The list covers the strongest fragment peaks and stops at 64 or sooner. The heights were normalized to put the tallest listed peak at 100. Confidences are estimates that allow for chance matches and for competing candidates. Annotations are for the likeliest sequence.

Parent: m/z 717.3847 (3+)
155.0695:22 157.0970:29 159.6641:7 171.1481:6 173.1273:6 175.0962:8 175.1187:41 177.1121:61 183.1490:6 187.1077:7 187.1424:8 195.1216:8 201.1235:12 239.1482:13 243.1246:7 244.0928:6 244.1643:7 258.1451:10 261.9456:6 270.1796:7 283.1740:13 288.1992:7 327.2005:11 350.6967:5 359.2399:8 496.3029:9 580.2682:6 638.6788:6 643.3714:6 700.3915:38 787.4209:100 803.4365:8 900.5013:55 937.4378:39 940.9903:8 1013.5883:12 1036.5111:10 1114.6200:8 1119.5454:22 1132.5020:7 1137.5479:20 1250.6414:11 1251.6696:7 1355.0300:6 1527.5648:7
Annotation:
157.0970	b2+
173.1273	int. LS-CO
175.1187	y1+
201.1235	int. LS
258.1451	int. GLS
270.1796	b3+
288.1992	y2+
350.6967	y6++
359.2399	y3+
496.3029	y4+
643.3714	y5+
700.3915	y6+
787.4209	y7+
803.4365	y15++
900.5013	y8+
937.4378	b10+
940.9903	y18++
1013.5883	y9+
1036.5111	b11+
1114.6200	y10+
1119.5454	b12-H2O+
1137.5479	b12+
1250.6414	b13+
Likeliest peptide: VGLSGMAIADVTLLSGFHALR and a sodium ion in place of a proton (+21.982 Da), position not fixed by the fragments (confidence 0.90)
Precursor neutral mass: 2149.132 Da

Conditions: Material from Homo sapiens was analysed. Sample conditions: material: cerebrospinal fluid. Peptides were produced with trypsin as the protease. The data come from Q Exactive. Where isotope peaks gave a fragment's charge, it was converted to its singly charged m/z.